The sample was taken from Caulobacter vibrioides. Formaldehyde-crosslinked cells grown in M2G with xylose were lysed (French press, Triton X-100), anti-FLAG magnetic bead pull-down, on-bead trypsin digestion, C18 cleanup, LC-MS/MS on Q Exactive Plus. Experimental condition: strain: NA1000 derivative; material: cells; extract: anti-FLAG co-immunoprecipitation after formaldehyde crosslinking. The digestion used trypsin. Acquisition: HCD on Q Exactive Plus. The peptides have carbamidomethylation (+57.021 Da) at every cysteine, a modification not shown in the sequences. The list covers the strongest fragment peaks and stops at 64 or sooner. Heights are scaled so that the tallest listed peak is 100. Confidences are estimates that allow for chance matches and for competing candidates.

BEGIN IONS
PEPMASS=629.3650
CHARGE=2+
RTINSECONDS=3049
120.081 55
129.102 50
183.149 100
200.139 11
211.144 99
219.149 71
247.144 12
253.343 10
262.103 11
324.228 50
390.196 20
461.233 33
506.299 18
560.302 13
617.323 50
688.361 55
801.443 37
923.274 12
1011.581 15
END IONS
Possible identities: {"FVPLLAGVAKDQ": "99%"}
PTMs: none | Precursor mass error: +2.0 ppm | Bond coverage: 8 of 11 | Organism: Caulobacter vibrioides | Order not fixed by the main ion series: F1-V2, P3-L4, D11-Q12
Fragment assignments: 120.081 F immonium, 183.149 internal PL-CO, 200.139 internal AK, 211.144 internal PL, 219.149 a2, 247.144 b2, 262.103 y2, 324.228 internal PLL, 390.196 y3, 461.233 y4, 506.299 y10++, 560.302 y5, 617.323 y6, 688.361 y7, 801.443 y8, 1011.581 y10